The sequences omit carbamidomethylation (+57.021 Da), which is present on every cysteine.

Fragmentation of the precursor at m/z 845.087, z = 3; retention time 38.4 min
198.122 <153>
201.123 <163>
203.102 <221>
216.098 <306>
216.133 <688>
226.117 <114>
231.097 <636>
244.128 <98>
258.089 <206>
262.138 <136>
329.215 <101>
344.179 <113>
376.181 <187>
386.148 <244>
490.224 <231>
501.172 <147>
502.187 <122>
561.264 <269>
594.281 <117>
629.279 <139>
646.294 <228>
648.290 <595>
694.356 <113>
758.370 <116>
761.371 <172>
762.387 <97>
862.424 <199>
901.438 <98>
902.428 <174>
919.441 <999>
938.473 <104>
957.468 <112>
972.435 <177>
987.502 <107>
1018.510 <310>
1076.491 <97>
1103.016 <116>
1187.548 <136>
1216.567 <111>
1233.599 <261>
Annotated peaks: 262.138 (y2 +DK) | 376.181 (y3 +N) | 490.224 (y4 +N) | 561.264 (y5 +A) | 648.290 (y6 +S) | 761.371 (y7 +I) | 862.424 (y8 +T) | 919.441 (y9 +G) | 1018.510 (y10 +V) | 1233.599 (y12 +SQ) | 1103.016 (y20++) | 201.123 (b2 +LS) | 329.215 (b3 +K) | 957.468 (b8) | 1187.548 (b10 +TE) | 594.281 (b10++) | 694.356 (b12++ +IS) | 758.370 (b13++ +Q) | 244.128 (y2-H2O) | 901.438 (y9-H2O) | 902.428 (y9-NH3) | 1216.567 (y12-NH3) | 198.122 (SK-H2O internal) | 203.102 (TE-CO internal) | 216.098 (SQ internal) | 216.133 (SK internal) | 231.097 (TE internal) | 258.089 (PC internal) | 344.179 (TEI internal) | 386.148 (PCQ internal) | 501.172 (PCQN[Deamidated] internal)
Best candidate: LSKPCQN[Deamidated]KTEISQVGTISANNDK - 0.75 or LSKPCQ[Deamidated]NKTEISQVGTISANNDK - 0.20
Localization is not certain.
Organism: Nitrospira moscoviensis

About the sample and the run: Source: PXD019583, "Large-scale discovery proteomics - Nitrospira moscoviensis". Biological source: Nitrospira moscoviensis. Protease used: trypsin. Recorded on Q Exactive.